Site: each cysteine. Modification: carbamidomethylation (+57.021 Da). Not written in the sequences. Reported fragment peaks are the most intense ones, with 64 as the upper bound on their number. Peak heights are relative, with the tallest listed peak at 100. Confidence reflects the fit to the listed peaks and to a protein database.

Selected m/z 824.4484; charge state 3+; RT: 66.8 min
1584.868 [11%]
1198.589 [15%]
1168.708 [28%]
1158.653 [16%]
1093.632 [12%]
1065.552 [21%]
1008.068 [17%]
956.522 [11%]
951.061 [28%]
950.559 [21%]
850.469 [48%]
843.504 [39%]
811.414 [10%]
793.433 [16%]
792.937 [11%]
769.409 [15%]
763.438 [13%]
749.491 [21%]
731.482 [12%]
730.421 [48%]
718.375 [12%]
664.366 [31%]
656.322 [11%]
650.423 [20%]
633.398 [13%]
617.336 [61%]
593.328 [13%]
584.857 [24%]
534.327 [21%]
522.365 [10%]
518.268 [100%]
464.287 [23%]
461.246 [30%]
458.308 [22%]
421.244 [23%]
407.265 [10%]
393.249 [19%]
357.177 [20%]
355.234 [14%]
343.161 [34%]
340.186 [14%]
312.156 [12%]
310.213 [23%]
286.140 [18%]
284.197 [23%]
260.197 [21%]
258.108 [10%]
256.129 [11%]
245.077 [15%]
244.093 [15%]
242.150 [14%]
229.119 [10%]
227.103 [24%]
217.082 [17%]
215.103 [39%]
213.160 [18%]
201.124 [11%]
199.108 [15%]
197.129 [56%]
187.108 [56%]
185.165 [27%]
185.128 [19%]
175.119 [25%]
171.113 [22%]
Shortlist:
#1 QPLVLVVLATDEQSQSVAEGFLK, 90%
Modified residues: none; Explained intensity: 26%; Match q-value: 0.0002; Precursor neutral mass: 2470.323 Da; Residues whose order the peaks leave open: Q1-V6, L8-Q13, S14-Q15, L22-K23
Peak labels:
850.469  y8+
664.366  y6+
284.197  int. VLA
421.244  b4-NH3+
464.287  y4+
310.213  int. PLV
1065.552  y10+
260.197  y2+
534.327  b5-NH3+
749.491  b7+
357.177  int. VAEG
650.423  b6+
763.438  y7+
593.328  y5+
633.398  b6-NH3+
731.482  b7-H2O+
522.365  int. PLVLV
258.108  int. AEG
407.265  y3+

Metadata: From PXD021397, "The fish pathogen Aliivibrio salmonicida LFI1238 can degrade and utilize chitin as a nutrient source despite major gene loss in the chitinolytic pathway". Taxonomy: Aliivibrio salmonicida LFI1238. Sample details: strain: LFI1238; medium: minimal medium with 1% beta-chitin as sole carbon source; time: mid-exponential phase. Cleavage enzyme: trypsin. Fragment spectra were generated by HCD and measured on Q Exactive.